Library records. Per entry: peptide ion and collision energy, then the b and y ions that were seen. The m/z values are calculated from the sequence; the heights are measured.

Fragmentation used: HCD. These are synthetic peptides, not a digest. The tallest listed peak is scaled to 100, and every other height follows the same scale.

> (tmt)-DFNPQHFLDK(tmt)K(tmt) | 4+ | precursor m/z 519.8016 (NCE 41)
(345.197 23) = b1
(367.270 31) = y2++
(376.276 9) = y1
(415.929 8) = y6+++
(424.784 13) = y3++
(481.326 42) = y4++
(484.743 4) = b6++
(490.966 1) = y8+++
(492.266 33) = b2
(554.860 66) = y5++
(606.308 100) = b3
(623.390 36) = y6++
(687.419 2) = y7++
(703.361 6) = b4
(733.534 4) = y2
(735.945 2) = y8++
(831.420 23) = b5
(848.561 3) = y3
(961.645 4) = y4
(1108.713 2) = y5

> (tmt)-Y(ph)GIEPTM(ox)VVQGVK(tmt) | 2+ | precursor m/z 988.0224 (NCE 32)
(376.276 66) = y1
(473.200 25) = b1
(475.344 12) = y2
(530.221 12) = b2
(532.366 42) = y3
(643.305 31) = b3
(660.424 39) = y4
(759.493 26) = y5
(772.348 100) = b4
(858.561 11) = y6
(1203.697 26) = y9
(1315.621 9) = b9
(1332.740 9) = y10
(1443.679 7) = b10
(1502.845 5) = y12
(1599.769 9) = b12

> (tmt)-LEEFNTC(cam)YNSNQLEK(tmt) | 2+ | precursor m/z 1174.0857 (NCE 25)
(343.254 29) = b1
(376.276 100) = y1
(472.297 52) = b2
(505.318 37) = y2
(601.339 48) = b3
(618.402 26) = y3
(746.461 16) = y4
(748.408 28) = b4
(860.504 22) = y5
(862.451 39) = b5
(947.536 32) = y6
(963.498 38) = b6
(1061.579 34) = y7
(1224.642 24) = y8
(1384.673 21) = y9
(1400.635 19) = b9
(1599.763 21) = y11
(1746.832 18) = y12
(1842.853 13) = b13
(1875.874 11) = y13

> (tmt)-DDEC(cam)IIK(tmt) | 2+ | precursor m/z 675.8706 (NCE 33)
(345.197 39) = b1
(376.276 100) = y1
(460.224 86) = b2
(489.360 49) = y2
(589.267 36) = b3
(602.444 21) = y3
(749.297 40) = b4
(762.474 31) = y4
(862.381 44) = b5
(891.517 39) = y5
(975.465 37) = b6
(1006.544 23) = y6

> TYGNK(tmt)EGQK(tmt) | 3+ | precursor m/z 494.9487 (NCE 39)
(265.118 10) = b2
(322.140 3) = b3
(376.276 30) = y1
(397.224 1) = b5++
(504.334 13) = y2
(524.332 17) = y5++
(561.356 35) = y3
(581.353 14) = y6++
(609.864 100) = y7++
(690.398 17) = y4
(691.396 11) = y8++

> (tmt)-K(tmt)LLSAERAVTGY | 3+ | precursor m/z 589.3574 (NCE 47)
(182.081 90) = y1
(239.103 56) = y2
(294.218 100) = b1++
(350.760 66) = b2++
(407.302 64) = b3++
(450.818 92) = b4++
(486.336 62) = b5++
(550.858 73) = b6++
(587.428 23) = b1
(628.908 5) = b7++
(666.357 23) = y6
(700.512 9) = b2
(795.400 3) = y7
(813.596 5) = b3
(866.437 9) = y8
(900.628 6) = b4
(953.469 23) = y9
(1066.553 15) = y10
(1100.708 9) = b6
(1179.637 15) = y11

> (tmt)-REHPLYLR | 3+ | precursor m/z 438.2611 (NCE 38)
(175.119 79) = y1
(193.639 9) = b1++
(258.161 26) = b2++
(288.203 11) = y2
(326.690 40) = b3++
(331.205 38) = y5++
(375.216 32) = b4++
(386.271 13) = b1
(431.758 81) = b5++
(451.266 89) = y3
(513.290 38) = b6++
(515.314 17) = b2
(564.350 82) = y4
(652.373 23) = b3
(661.403 100) = y5
(798.462 19) = y6

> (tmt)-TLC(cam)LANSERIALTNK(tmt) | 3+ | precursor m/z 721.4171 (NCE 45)
(331.218 72) = b1
(376.276 100) = y1
(444.302 55) = b2
(490.319 34) = y2
(522.840 6) = y7++
(591.366 46) = y3
(604.333 97) = b3
(637.840 7) = b9++
(704.450 24) = y4
(717.417 54) = b4
(723.417 5) = y11++
(775.488 32) = y5
(788.454 51) = b5
(888.572 17) = y6
(902.497 29) = b6
(989.529 13) = b7
(1118.571 14) = b8

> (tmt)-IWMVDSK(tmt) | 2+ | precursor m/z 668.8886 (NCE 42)
(343.254 100) = b1
(376.276 23) = y1
(463.308 64) = y2
(529.334 48) = b2
(578.335 20) = y3
(660.374 22) = b3
(677.403 13) = y4
(759.443 5) = b4
(808.444 12) = y5
(874.469 9) = b5
(994.523 8) = y6

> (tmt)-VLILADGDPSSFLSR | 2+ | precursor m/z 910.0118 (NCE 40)
(175.119 25) = y1
(262.151 6) = y2
(329.239 85) = b1
(375.235 4) = y3
(442.323 78) = b2
(522.303 3) = y4
(555.407 38) = b3
(609.336 3) = y5
(668.491 15) = b4
(696.367 1) = y6
(739.528 5) = b5
(793.420 100) = y7
(854.555 5) = b6
(911.576 1) = b7
(965.469 7) = y9
(1026.603 10) = b8
(1080.496 1) = y10
(1151.533 2) = y11
(1264.617 2) = y12
(1377.701 1) = y13
(1490.785 1) = y14

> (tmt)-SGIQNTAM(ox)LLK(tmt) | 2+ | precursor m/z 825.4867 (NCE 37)
(317.202 30) = b1
(374.224 49) = b2
(376.276 100) = y1
(487.308 59) = b3
(489.360 47) = y2
(602.444 35) = y3
(615.366 51) = b4
(729.409 41) = b5
(749.479 5) = y4
(820.516 5) = y5
(830.457 37) = b6
(901.494 50) = b7
(921.564 4) = y6
(1035.607 5) = y7
(1048.529 10) = b8
(1161.614 8) = b9
(1163.666 2) = y8
(1274.698 4) = b10

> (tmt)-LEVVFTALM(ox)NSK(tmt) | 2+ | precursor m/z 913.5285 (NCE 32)
(343.254 47) = b1
(376.276 28) = y1
(463.308 25) = y2
(472.297 92) = b2
(571.365 93) = b3
(577.351 34) = y3
(670.434 100) = b4
(724.386 14) = y4
(817.502 51) = b5
(837.470 16) = y5
(908.507 19) = y6
(918.550 35) = b6
(989.587 30) = b7
(1009.555 23) = y7
(1102.671 28) = b8
(1156.623 29) = y8
(1249.706 5) = b9
(1255.692 17) = y9
(1354.760 10) = y10
(1363.749 3) = b10
(1450.781 2) = b11
(1483.803 10) = y11